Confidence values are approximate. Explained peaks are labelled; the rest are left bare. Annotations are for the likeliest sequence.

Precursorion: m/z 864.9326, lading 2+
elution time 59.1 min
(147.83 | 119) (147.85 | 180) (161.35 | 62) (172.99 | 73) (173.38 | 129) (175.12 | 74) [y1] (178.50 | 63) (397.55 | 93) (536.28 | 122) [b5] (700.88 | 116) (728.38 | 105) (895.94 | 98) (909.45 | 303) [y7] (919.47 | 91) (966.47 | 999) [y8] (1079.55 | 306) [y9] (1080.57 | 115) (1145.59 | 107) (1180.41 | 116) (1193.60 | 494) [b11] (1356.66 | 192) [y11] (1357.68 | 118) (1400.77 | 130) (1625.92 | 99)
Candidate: GLTTYNLGPFEFVDR
Probability correct: 0.99
PTMs: none
Chemical formula: C80H117N19O24
Matched intensity: 58%
Backbone bonds with an ion: 7 of 14
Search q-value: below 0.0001
From protein: 2,3,4,5-tetrahydropyridine-2,6-dicarboxylate N-succinyltransferase (dapD, A0A0D8FWR3)
Location: 70-84
Precursor neutral mass: 1727.851 Da
Order not shown by the fragments: G1-T4, P9-E11, F12-D14

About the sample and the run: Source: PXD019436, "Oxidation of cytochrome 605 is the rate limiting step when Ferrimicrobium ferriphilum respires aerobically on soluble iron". Origin (species): Ferrimicrobium acidiphilum DSM 19497. Recorded for this sample: strain: DSM 19497; material: cells. The protease here was trypsin. Fragmentation: HCD; instrument: Orbitrap Fusion.